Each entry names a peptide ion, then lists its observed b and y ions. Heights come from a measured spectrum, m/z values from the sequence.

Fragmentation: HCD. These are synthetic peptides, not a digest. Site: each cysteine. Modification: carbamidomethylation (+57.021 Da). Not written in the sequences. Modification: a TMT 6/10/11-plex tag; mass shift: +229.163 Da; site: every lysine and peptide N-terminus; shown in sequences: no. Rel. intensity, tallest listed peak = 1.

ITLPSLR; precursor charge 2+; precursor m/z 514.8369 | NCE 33
(175.119, 1.00) = y1
(343.254, 0.43) = b1
(444.302, 0.29) = b2
(472.288, 0.14) = y4
(557.386, 0.71) = b3
(686.420, 0.43) = y6
(741.471, 0.29) = b5
(854.555, 0.14) = b6

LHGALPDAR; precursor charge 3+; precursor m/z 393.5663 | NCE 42
(175.119, 0.19) = y1
(229.622, 0.04) = y4(2+)
(240.660, 1.00) = b2(2+)
(246.156, 0.84) = y2
(269.171, 0.39) = b3(2+)
(304.690, 0.03) = b4(2+)
(343.254, 0.39) = b1
(361.183, 0.09) = y3
(458.236, 0.10) = y4
(480.313, 0.06) = b2
(537.335, 0.16) = b3
(571.320, 0.01) = y5
(608.372, 0.05) = b4

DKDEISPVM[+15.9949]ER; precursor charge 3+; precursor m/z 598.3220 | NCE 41
(175.119, 0.65) = y1
(304.162, 0.14) = y2
(324.163, 0.01) = y5(2+)
(345.197, 0.19) = b1
(351.731, 0.05) = b2(2+)
(409.245, 1.00) = b3(2+)
(473.766, 0.74) = b4(2+)
(530.308, 0.29) = b5(2+)
(573.824, 0.56) = b6(2+)
(622.350, 0.12) = b7(2+)
(647.318, 0.03) = y5
(671.885, 0.18) = b8(2+)
(724.884, 0.01) = y10(2+)
(734.350, 0.02) = y6
(745.402, 0.01) = b9(2+)
(809.924, 0.02) = b10(2+)
(817.482, 0.04) = b3
(847.434, 0.01) = y7
(946.525, 0.06) = b4
(976.477, 0.02) = y8
(1059.609, 0.04) = b5
(1146.641, 0.05) = b6

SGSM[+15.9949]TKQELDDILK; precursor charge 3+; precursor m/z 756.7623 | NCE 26
(317.202, 0.08) = b1
(376.276, 0.39) = y1
(489.360, 0.25) = y2
(533.802, 0.13) = b6(2+)
(597.831, 0.23) = b7(2+)
(602.444, 0.67) = y3
(662.353, 0.30) = b8(2+)
(717.471, 0.63) = y4
(718.895, 0.19) = b9(2+)
(776.408, 0.87) = b10(2+)
(780.474, 0.18) = y9(2+)
(830.998, 0.08) = y10(2+)
(832.498, 0.22) = y5
(833.922, 1.00) = b11(2+)
(890.464, 0.27) = b12(2+)
(945.582, 0.26) = y6
(947.006, 0.22) = b13(2+)
(948.032, 0.12) = y12(2+)
(976.542, 0.16) = y13(2+)

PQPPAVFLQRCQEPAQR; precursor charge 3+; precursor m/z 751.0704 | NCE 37
(175.119, 0.53) = y1
(303.178, 0.04) = y2
(455.282, 0.79) = b2
(471.267, 0.87) = y4
(522.754, 0.04) = y8(2+)
(552.334, 0.04) = b3
(600.310, 0.12) = y5
(682.406, 0.05) = b10(2+)
(716.859, 0.05) = y11(2+)
(720.424, 0.42) = b5
(728.369, 0.12) = y6
(762.421, 0.05) = b11(2+)
(766.394, 0.04) = y12(2+)
(801.912, 0.04) = y13(2+)
(819.493, 0.50) = b6
(826.451, 0.10) = b12(2+)
(850.438, 0.16) = y14(2+)
(888.399, 0.31) = y7
(890.972, 0.79) = b13(2+)
(898.965, 1.00) = y15(2+)
(939.498, 0.04) = b14(2+)
(962.994, 0.12) = y16(2+)
(966.561, 0.30) = b7
(975.017, 0.15) = b15(2+)
(1039.046, 0.32) = b16(2+)
(1079.645, 0.10) = b8
(1780.937, 0.07) = b13

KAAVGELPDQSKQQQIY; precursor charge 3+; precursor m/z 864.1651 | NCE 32
(182.081, 0.05) = y1
(294.218, 0.02) = b1(2+)
(295.165, 0.04) = y2
(329.736, 0.03) = b2(2+)
(365.255, 0.11) = b3(2+)
(414.789, 0.12) = b4(2+)
(423.224, 0.01) = y3
(443.300, 0.08) = b5(2+)
(507.821, 1.00) = b6(2+)
(564.363, 0.84) = b7(2+)
(587.428, 0.04) = b1
(612.889, 0.03) = b8(2+)
(658.465, 0.03) = b2
(670.403, 0.22) = b9(2+)
(732.388, 0.08) = y10(2+)
(734.432, 0.06) = b10(2+)
(777.948, 0.03) = b11(2+)
(788.930, 0.01) = y11(2+)
(828.571, 0.06) = b4
(885.592, 0.03) = b5
(956.577, 0.11) = b12(2+)
(1014.635, 0.24) = b6
(1020.606, 0.11) = b13(2+)
(1036.599, 0.04) = y6
(1084.636, 0.10) = b14(2+)
(1123.631, 0.06) = y7
(1127.719, 0.22) = b7
(1148.665, 0.08) = b15(2+)
(1251.689, 0.05) = y8
(1339.799, 0.04) = b9
(1366.716, 0.03) = y9
(1463.769, 0.17) = y10
(1576.853, 0.01) = y11

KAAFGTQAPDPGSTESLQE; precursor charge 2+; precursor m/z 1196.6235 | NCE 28
(276.119, 0.08) = y2
(389.203, 0.03) = y3
(476.235, 0.03) = y4
(587.428, 0.09) = b1
(605.278, 0.02) = y5
(658.465, 0.05) = b2
(706.325, 0.04) = y6
(723.411, 0.55) = b10(2+)
(729.502, 0.09) = b3
(771.938, 0.01) = b11(2+)
(793.357, 0.02) = y7
(843.964, 0.06) = b13(2+)
(876.571, 0.11) = b4
(894.488, 0.07) = b14(2+)
(933.592, 0.05) = b5
(947.432, 1.00) = y9
(959.010, 0.29) = b15(2+)
(1002.526, 0.30) = b16(2+)
(1034.640, 0.10) = b6
(1059.068, 0.26) = b17(2+)
(1062.459, 0.02) = y10
(1123.097, 0.42) = b18(2+)
(1159.511, 0.35) = y11
(1162.698, 0.26) = b7
(1230.548, 0.10) = y12
(1233.736, 0.65) = b8
(1330.788, 0.02) = b9
(1445.815, 0.70) = b10
(1599.890, 0.02) = b12
(1686.922, 0.01) = b13

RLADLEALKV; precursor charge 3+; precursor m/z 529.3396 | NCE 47
(118.086, 0.02) = y1
(193.639, 0.12) = b1(2+)
(250.181, 0.03) = b2(2+)
(285.700, 0.06) = b3(2+)
(343.213, 1.00) = b4(2+)
(399.755, 0.07) = b5(2+)
(464.277, 0.31) = b6(2+)
(475.344, 0.33) = y2
(499.355, 0.02) = b2
(499.795, 0.10) = b7(2+)
(556.337, 0.02) = b8(2+)
(570.393, 0.05) = b3
(588.428, 0.14) = y3
(659.465, 0.11) = y4
(685.419, 0.26) = b4
(788.508, 0.04) = y5
(798.503, 0.05) = b5
(901.592, 0.03) = y6
(927.546, 0.13) = b6
(998.583, 0.05) = b7
(1111.667, 0.02) = b8

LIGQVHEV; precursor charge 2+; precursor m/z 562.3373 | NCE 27
(247.129, 0.02) = y2
(343.254, 0.03) = b1
(384.188, 0.22) = y3
(439.276, 0.70) = b6(2+)
(456.338, 0.02) = b2
(483.256, 0.02) = y4
(503.798, 1.00) = b7(2+)
(641.418, 0.16) = b4
(668.336, 0.01) = y6
(740.487, 0.38) = b5
(781.420, 0.02) = y7
(877.546, 0.05) = b6

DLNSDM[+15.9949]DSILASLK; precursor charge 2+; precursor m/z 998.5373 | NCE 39
(345.197, 1.00) = b1
(376.276, 0.94) = y1
(458.281, 0.35) = b2
(489.360, 0.35) = y2
(572.324, 0.34) = b3
(576.392, 0.53) = y3
(647.429, 0.40) = y4
(659.356, 0.12) = b4
(760.513, 0.29) = y5
(774.383, 0.51) = b5
(873.597, 0.08) = y6
(960.629, 0.22) = y7
(1036.445, 0.05) = b7
(1075.656, 0.06) = y8
(1123.478, 0.04) = b8
(1236.562, 0.02) = b9

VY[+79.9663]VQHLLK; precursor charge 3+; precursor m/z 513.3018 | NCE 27
(370.255, 0.23) = y4(2+)
(376.276, 0.33) = y1
(468.731, 1.00) = b5(2+)
(489.360, 0.96) = y2
(525.273, 0.72) = b6(2+)
(572.268, 0.03) = b2
(581.815, 0.18) = b7(2+)
(602.444, 0.44) = y3
(671.337, 0.06) = b3
(739.503, 0.06) = y4
(799.395, 0.28) = b4
(936.454, 0.04) = b5

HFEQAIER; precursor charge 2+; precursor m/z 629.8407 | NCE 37
(175.119, 1.00) = y1
(304.162, 0.08) = y2
(367.229, 0.56) = b1
(386.203, 0.81) = b4(2+)
(417.246, 0.06) = y3
(421.722, 0.49) = b5(2+)
(478.264, 0.02) = b6(2+)
(488.283, 0.10) = y4
(514.298, 0.20) = b2
(542.785, 0.03) = b7(2+)
(616.341, 0.38) = y5
(643.340, 0.38) = b3
(745.384, 0.24) = y6
(771.399, 0.36) = b4
(842.436, 0.60) = b5
(892.452, 0.78) = y7
(955.520, 0.23) = b6
(1084.562, 0.33) = b7

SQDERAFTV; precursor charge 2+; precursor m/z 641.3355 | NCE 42
(118.086, 0.05) = y1
(219.134, 0.21) = y2
(317.202, 0.19) = b1
(366.202, 0.01) = y3
(423.219, 0.25) = b5(2+)
(445.261, 0.22) = b2
(458.738, 0.06) = b6(2+)
(532.272, 0.05) = b7(2+)
(560.288, 1.00) = b3
(582.796, 0.07) = b8(2+)
(593.341, 0.17) = y5
(689.330, 0.21) = b4
(722.383, 0.63) = y6
(837.410, 0.02) = y7
(965.469, 0.05) = y8

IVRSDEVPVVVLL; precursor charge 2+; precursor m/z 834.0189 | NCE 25
(245.186, 0.07) = y2
(344.254, 0.02) = y3
(514.801, 0.02) = b7(2+)
(563.327, 0.02) = b8(2+)
(612.861, 0.09) = b9(2+)
(613.361, 0.03) = y11(2+)
(639.444, 0.04) = y6
(662.395, 0.42) = b10(2+)
(662.895, 0.17) = y12(2+)
(711.930, 1.00) = b11(2+)
(768.472, 0.60) = b12(2+)
(800.483, 0.02) = b5
(929.525, 0.01) = b6
(1028.594, 0.06) = b7
(1224.715, 0.03) = b9
(1323.783, 0.05) = b10
(1324.783, 0.02) = y12
(1422.852, 0.03) = b11